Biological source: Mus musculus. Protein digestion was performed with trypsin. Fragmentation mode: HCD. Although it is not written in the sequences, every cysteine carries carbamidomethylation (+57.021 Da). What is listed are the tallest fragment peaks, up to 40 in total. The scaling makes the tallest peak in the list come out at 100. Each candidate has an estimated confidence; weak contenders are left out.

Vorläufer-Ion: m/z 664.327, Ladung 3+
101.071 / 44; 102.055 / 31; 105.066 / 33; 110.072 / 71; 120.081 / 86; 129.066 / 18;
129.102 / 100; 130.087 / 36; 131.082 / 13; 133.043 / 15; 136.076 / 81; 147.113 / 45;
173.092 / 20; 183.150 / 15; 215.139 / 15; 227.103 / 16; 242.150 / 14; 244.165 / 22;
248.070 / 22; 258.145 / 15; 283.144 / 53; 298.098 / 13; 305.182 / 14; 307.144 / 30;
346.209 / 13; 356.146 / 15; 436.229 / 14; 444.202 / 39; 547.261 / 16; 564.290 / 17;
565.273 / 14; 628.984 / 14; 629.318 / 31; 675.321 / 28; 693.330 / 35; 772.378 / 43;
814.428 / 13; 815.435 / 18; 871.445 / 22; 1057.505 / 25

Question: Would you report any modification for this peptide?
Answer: No modification to report.

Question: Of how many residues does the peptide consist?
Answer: Residue count: 17.

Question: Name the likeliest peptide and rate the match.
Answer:
- EQHGLQLQGEVSQLHCK: 0.99

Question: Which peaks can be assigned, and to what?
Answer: 147.113 y1 +K | 307.144 y2 +C | 444.202 y3 +H | 772.378 y6 +SQL | 871.445 y7 +V | 436.229 y7(2+) | 1057.505 y9 +GE | 565.273 b5 | 283.144 b5(2+) | 693.330 b6 +Q | 129.102 y1-H2O | 130.087 y1-NH3 | 547.261 b5-H2O | 675.321 b6-H2O | 102.055 a1 | 242.150 internal LQ | 298.098 internal HC | 101.071 imm. Q | 110.072 imm. H | 133.043 imm. C(cam)

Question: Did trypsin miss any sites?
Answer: None present.

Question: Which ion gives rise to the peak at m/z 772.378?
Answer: The signal at m/z 772.378 corresponds to y6, namely the last 6 residues (SQLHCK), charge 1+.

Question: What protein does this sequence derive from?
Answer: Early endosome antigen 1 (Eea1, Q8BL66), residues 406 to 422.

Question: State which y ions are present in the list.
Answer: y1, y2, y3, y6, y7 and y9.